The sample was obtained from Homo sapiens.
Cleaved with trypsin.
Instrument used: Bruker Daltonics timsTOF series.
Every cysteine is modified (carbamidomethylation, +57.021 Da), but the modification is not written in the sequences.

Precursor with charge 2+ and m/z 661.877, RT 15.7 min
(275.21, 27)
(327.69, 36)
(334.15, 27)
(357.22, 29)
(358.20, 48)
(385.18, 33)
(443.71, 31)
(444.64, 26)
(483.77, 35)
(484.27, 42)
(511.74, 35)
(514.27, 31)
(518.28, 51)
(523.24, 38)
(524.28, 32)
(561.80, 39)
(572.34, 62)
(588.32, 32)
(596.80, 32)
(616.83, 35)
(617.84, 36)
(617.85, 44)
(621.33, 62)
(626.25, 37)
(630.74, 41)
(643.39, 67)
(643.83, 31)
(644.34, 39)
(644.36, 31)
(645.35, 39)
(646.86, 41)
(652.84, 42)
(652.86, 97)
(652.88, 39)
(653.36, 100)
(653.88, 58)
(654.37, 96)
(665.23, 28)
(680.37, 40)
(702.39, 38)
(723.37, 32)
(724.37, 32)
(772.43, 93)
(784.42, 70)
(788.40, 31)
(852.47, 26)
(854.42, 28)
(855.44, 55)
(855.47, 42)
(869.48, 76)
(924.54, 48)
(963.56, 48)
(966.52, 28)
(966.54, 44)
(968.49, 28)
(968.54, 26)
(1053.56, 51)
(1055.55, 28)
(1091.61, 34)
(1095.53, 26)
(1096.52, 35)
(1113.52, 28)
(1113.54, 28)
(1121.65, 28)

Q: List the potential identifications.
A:
#1 LRSPPEALVQGR | 0.99

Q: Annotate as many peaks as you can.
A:
parent-NH3++ 653.36
y7 772.43
y8 869.48
y6 643.39
y5 572.34
y10 1053.56
y10-H2O++ 518.28
b9 963.56
y9 966.54
y9++ isotope 484.27
b6 680.37
parent-H2O++ 652.88
y9++ 483.77
b10 1091.61
b3 357.22
y8-NH3 852.47